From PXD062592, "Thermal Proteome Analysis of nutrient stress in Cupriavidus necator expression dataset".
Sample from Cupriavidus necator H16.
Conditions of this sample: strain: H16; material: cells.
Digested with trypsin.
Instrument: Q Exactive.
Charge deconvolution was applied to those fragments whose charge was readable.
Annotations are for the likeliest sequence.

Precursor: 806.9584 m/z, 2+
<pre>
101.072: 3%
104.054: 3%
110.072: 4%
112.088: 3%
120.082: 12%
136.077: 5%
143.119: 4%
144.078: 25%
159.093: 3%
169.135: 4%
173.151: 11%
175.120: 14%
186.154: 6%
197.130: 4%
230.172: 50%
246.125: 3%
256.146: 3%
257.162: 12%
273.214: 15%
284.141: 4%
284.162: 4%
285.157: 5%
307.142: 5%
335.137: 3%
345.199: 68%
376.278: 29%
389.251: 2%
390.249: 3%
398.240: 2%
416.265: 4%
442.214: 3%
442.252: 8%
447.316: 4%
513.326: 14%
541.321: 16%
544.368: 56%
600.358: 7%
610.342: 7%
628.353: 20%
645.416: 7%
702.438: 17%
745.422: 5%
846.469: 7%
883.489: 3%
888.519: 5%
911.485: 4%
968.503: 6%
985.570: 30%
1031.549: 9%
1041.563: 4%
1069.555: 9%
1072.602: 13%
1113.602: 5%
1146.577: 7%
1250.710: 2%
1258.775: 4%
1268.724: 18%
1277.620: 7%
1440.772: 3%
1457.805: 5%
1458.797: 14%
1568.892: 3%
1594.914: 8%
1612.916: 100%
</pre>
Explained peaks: 376.278 is y1 +K(+229.16); 447.316 is y2 +A; 544.368 is y3 +P; 645.416 is y4 +T; 702.438 is y5 +G; 888.519 is y6 +W; 985.570 is y7 +P; 1072.602 is y8 +S; 1268.724 is y10 +PV; 345.199 is b1 +(+229.16)-D; 442.252 is b2 +P; 541.321 is b3 +V; 628.353 is b4 +S; 911.485 is b6 +PW; 968.503 is b7 +G; 1069.555 is b8 +T; 1250.710 is y10-H2O; 610.342 is b4-H2O; 513.326 is a3; 600.358 is a4; 883.489 is a6; 1041.563 is a8; 1612.916 is precursor; 169.135 is PV-CO internal; 197.130 is PV internal; 256.146 is PW-CO internal; 284.141 is PW internal; 284.162 is PVS internal; 442.214 is PWGT internal; 159.093 is immonium W; 230.172 is tag ion
Rank 1: (+229.16)-DPVSPWGTPAK(+229.16) 99%
Modified residues: a TMT 6/10/11-plex tag on the N-terminus and a TMT 6/10/11-plex tag on K11 | Calculated mass: 1611.9026 Da | Precursor error: -0.2 ppm | Matched intensity: 70% | Bonds covered: 10 of 10 | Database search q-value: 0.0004 | Protein's organism: Cupriavidus necator | Observed mass: 1611.902 Da | Residues whose order the peaks leave open: none